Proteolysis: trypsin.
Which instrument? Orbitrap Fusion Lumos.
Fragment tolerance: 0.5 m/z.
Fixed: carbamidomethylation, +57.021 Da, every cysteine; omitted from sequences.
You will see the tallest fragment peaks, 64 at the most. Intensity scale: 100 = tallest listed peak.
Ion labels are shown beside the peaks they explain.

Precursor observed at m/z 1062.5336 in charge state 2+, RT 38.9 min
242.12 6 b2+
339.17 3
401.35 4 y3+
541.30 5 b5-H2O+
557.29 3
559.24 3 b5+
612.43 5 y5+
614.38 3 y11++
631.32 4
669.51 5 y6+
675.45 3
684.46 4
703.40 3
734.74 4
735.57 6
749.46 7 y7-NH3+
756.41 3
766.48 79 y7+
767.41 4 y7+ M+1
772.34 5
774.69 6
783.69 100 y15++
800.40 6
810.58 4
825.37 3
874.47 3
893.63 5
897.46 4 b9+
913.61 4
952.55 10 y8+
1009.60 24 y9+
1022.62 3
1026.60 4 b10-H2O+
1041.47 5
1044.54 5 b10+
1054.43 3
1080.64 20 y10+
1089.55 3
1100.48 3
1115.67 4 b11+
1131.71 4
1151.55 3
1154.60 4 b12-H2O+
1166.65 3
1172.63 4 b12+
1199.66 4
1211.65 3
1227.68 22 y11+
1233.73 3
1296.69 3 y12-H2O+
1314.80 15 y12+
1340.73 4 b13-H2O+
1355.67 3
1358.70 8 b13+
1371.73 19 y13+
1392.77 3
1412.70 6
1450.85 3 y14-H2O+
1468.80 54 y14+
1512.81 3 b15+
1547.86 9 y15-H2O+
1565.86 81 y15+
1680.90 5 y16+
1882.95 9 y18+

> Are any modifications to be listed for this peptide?
No modifications to list.

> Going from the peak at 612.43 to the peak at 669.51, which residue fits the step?
The two peaks differ by 57.08; this matches glycine (G), residue mass 57.02.

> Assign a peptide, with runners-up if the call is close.
LQSDDPPGSFAGWPGPNLLR
Match probability: 99%